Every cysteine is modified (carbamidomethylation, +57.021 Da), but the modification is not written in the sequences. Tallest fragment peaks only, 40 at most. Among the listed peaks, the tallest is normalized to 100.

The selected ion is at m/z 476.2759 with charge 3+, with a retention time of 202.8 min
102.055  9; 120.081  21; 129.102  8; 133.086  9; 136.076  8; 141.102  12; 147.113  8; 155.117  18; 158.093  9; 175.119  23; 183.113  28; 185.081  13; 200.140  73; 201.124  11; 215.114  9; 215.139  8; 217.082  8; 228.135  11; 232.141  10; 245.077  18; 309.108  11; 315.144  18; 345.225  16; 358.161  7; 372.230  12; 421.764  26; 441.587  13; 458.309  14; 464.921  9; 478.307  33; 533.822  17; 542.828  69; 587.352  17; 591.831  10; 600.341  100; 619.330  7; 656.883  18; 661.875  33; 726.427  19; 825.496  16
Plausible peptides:
1) NLDELVREILGR: 99%
Molecular formula: C61H107N19O20
Calculated mass: 1425.7940 Da
Error: +8.3 ppm
Intensity explained: 70%
Backbone bonds with an ion: 11 of 11
What each peak is:
102.055  9 (immonium E); 120.081  21 (n/a); 129.102  8 (n/a); 133.086  9 (n/a); 136.076  8 (n/a); 141.102  12 (n/a); 147.113  8 (n/a); 155.117  18 (n/a); 158.093  9 (y1-NH3); 175.119  23 (y1); 183.113  28 (n/a); 185.081  13 (n/a); 200.140  73 (a2); 201.124  11 (n/a); 215.114  9 (y2-NH3); 215.139  8 (n/a); 217.082  8 (DE-CO internal); 228.135  11 (b2); 232.141  10 (y2); 245.077  18 (DE internal); 309.108  11 (n/a); 315.144  18 (n/a); 345.225  16 (y3); 358.161  7 (LDE internal); 372.230  12 (y6^2+); 421.764  26 (y7^2+); 441.587  13 (n/a); 458.309  14 (y4); 464.921  9 (n/a); 478.307  33 (y8^2+); 533.822  17 (y9-H2O^2+); 542.828  69 (y9^2+); 587.352  17 (y5); 591.831  10 (y10-NH3^2+); 600.341  100 (y10^2+); 619.330  7 (n/a); 656.883  18 (y11^2+); 661.875  33 (n/a); 726.427  19 (y6-NH3); 825.496  16 (y7-NH3)

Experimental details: Origin (species): Homo sapiens. Conditions of this sample: material: breast tumour tissue (FFPE) spiked with super-SILAC mix. Digestion: trypsin. Fragmentation | HCD.